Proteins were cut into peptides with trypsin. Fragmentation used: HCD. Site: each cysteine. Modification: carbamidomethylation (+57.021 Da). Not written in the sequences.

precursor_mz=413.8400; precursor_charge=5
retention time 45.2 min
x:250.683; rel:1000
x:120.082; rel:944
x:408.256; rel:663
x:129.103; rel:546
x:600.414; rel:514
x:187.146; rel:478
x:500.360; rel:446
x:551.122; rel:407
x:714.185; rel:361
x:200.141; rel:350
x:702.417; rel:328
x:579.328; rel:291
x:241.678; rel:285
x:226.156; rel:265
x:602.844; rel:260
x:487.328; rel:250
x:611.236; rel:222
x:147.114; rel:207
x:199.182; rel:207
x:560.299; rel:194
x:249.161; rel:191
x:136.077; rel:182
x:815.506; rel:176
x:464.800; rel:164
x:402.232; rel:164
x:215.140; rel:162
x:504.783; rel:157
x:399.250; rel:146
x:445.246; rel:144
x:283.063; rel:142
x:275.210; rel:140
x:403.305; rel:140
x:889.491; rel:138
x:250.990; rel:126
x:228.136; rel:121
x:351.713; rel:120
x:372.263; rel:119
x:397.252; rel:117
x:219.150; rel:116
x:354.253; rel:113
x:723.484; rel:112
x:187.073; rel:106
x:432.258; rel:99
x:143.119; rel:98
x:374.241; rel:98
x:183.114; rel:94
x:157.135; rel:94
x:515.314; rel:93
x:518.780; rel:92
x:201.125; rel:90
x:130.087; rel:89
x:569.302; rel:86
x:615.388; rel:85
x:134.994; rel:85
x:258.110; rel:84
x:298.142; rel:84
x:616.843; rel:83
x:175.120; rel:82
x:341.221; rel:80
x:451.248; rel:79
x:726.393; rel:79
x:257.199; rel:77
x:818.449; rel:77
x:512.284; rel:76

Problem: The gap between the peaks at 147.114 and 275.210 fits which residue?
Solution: The spacing comes out at 128.096. That corresponds to lysine (K), residue mass 128.095.

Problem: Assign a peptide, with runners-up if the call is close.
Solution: KFKEVGEAFTILSDPKKK (90%)

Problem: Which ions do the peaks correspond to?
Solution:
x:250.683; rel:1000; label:y4++
x:120.082; rel:944; label:Imm-F
x:408.256; rel:663; label:y7++
x:129.103; rel:546; label:y1-H2O
x:600.414; rel:514; label:none
x:187.146; rel:478; label:internal-TI-CO
x:500.360; rel:446; label:y4
x:551.122; rel:407; label:none
x:714.185; rel:361; label:none
x:200.141; rel:350; label:none
x:702.417; rel:328; label:y6
x:579.328; rel:291; label:none
x:241.678; rel:285; label:none
x:226.156; rel:265; label:internal-PK
x:602.844; rel:260; label:none
x:487.328; rel:250; label:none
x:611.236; rel:222; label:none
x:147.114; rel:207; label:y1
x:199.182; rel:207; label:none
x:560.299; rel:194; label:b10-H2O++
x:249.161; rel:191; label:none
x:136.077; rel:182; label:none
x:815.506; rel:176; label:y7
x:464.800; rel:164; label:y8++
x:402.232; rel:164; label:none
x:215.140; rel:162; label:internal-TI
x:504.783; rel:157; label:none
x:399.250; rel:146; label:y7-H2O++
x:445.246; rel:144; label:b8++
x:283.063; rel:142; label:none
x:275.210; rel:140; label:y2
x:403.305; rel:140; label:y3
x:889.491; rel:138; label:b8
x:250.990; rel:126; label:none
x:228.136; rel:121; label:none
x:351.713; rel:120; label:y6++
x:372.263; rel:119; label:none
x:397.252; rel:117; label:none
x:219.150; rel:116; label:none
x:354.253; rel:113; label:internal-PKK
x:723.484; rel:112; label:none
x:187.073; rel:106; label:internal-GE
x:432.258; rel:99; label:none
x:143.119; rel:98; label:none
x:374.241; rel:98; label:none
x:183.114; rel:94; label:internal-LS-H2O
x:157.135; rel:94; label:none
x:515.314; rel:93; label:none
x:518.780; rel:92; label:b9++
x:201.125; rel:90; label:internal-LS
x:130.087; rel:89; label:y1-NH3
x:569.302; rel:86; label:b10++
x:615.388; rel:85; label:y5
x:134.994; rel:85; label:none
x:258.110; rel:84; label:internal-GEA
x:298.142; rel:84; label:none
x:616.843; rel:83; label:b11-H2O++
x:175.120; rel:82; label:none
x:341.221; rel:80; label:none
x:451.248; rel:79; label:none
x:726.393; rel:79; label:none
x:257.199; rel:77; label:y2-H2O
x:818.449; rel:77; label:b7
x:512.284; rel:76; label:none

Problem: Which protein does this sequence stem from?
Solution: DnaJ homolog subfamily C member 7 (DNAJC7, Q99615), residues 427 to 444.

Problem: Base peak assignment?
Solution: At m/z 250.683 the ion is y4++, which denotes the last 4 residues (PKKK), charge 2+.

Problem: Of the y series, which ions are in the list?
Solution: y1, y2, y3, y4, y5, y6, y7 and y8.

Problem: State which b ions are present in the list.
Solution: b7, b8, b9 and b10.